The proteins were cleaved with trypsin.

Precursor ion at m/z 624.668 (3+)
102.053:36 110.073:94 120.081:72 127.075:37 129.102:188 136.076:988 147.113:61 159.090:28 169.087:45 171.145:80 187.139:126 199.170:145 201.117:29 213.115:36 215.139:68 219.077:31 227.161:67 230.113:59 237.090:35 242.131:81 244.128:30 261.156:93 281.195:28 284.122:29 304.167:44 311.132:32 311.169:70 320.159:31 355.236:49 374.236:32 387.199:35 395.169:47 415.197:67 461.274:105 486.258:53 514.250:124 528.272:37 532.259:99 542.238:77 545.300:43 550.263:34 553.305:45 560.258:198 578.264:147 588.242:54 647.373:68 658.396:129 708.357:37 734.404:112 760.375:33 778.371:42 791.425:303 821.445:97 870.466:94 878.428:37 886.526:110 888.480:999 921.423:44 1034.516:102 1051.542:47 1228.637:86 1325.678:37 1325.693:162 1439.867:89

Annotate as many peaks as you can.
y1 +K at 147.113, y2 +N at 261.156, y3 +L at 374.236, y4 +S at 461.274, y6 +SV at 647.373, y7 +S at 734.404, y8 +G at 791.425, y9 +P at 888.480, y10 +Y at 1051.542, b3 +LLQ at 355.236, b6 +FGV at 658.396, y1-H2O at 129.102, y2-NH3 at 244.128, y9-H2O at 870.466, y10-NH3 at 1034.516, FGV internal at 304.167, GVY internal at 320.159, Imm-F at 120.081, Imm-Y at 136.076

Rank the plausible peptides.
LLQFGVYYPGSSVSLNK (very high)